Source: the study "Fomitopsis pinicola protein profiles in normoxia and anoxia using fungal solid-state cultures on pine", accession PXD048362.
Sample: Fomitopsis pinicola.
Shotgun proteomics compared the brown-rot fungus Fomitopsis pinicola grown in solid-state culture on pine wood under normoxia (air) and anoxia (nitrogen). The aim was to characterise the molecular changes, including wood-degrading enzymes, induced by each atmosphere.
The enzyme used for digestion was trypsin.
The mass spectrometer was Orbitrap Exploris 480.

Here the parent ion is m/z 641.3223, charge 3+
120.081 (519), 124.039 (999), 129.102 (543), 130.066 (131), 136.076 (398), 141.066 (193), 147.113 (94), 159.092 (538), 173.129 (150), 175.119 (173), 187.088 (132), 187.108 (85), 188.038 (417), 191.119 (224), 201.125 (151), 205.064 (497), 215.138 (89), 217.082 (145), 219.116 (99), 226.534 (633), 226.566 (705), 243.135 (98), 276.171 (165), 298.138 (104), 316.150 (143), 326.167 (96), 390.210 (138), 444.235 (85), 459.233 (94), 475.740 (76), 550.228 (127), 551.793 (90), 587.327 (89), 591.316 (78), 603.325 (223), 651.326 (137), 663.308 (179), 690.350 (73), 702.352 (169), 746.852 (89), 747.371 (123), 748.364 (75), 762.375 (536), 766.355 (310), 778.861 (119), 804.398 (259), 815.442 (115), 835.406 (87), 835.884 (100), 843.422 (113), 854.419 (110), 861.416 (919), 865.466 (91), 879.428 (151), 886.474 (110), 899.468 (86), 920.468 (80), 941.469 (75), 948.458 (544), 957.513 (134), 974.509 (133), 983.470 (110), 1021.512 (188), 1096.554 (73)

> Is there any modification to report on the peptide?
None.

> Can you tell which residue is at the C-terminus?
R, that is, arginine.

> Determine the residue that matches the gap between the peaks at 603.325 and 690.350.
The spacing of 87.025 matches serine (S), whose residue mass is 87.032.

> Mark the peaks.
mz,ion
175.119,y1 +R
390.210,y4 +AGS
603.325,y7 +GGV
690.350,y8 +S
747.371,y9 +G
804.398,y10 +G
861.416,y11 +G
974.509,y12 +I
550.228,b4
663.308,b5 +I
762.375,b6 +V
948.458,b7 +W
843.422,y11-H2O
651.326,b12-H2O^2+
920.468,a7
136.076,imm Y
159.092,imm W

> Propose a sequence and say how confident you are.
DRYDIVWIGGGSGGVAGSR (very high, 99%)

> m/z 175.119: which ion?
The peak at m/z 175.119 is the ion y1, which here means the last residue (R), charge 1+.

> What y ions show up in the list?
y1, y4, y7, y8, y9, y10, y11 and y12.

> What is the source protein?
Glutathione reductase (FOMPIDRAFT_1037476, S8E5B9, Fomitopsis schrenkii), residues 10 to 28.

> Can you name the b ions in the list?
b4, b5, b6 and b7.